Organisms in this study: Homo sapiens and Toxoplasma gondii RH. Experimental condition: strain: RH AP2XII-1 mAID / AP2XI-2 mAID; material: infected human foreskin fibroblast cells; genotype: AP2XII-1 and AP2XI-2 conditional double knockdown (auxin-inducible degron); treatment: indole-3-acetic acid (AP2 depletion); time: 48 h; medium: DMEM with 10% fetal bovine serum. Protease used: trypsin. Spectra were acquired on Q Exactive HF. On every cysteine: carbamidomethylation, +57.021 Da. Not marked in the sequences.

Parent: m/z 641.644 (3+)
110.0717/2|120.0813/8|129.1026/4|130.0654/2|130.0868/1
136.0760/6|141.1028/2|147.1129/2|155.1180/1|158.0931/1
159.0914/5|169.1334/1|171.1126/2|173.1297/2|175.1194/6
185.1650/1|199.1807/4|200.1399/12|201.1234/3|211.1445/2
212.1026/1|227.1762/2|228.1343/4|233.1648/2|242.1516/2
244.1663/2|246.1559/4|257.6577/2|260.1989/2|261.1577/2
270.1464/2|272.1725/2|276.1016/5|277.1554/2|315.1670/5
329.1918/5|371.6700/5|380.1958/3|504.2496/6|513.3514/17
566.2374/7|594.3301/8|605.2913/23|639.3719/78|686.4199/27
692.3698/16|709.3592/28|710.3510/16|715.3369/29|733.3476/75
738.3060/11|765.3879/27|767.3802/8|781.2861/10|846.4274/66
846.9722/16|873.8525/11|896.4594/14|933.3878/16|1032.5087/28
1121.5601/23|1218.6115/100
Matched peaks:
- 175.1194: y1 +R
- 246.1559: y2 +A
- 504.2496: y4 +EE
- 605.2913: y5 +T
- 733.3476: y6 +Q
- 846.4274: y7 +I
- 1032.5087: y8 +W
- 228.1343: b2 +NL
- 315.1670: b3 +S
- 158.0931: y1-NH3
- 715.3369: y6-H2O
- 200.1399: a2
- 276.1016: int SGM
- 159.0914: Imm-W
Putative IDs:
1. NLSGMLM[+15.9949]QWIQTEEAR (55%)
2. NLSGM[+15.9949]LMQWIQTEEAR (45%)
These differ only in where the modification sits.
Source protein: Lysine decarboxylase domain-containing protein (BN1205_060750, B9Q6L3)
Residues: 149-164
Observed mass: 1921.910 Da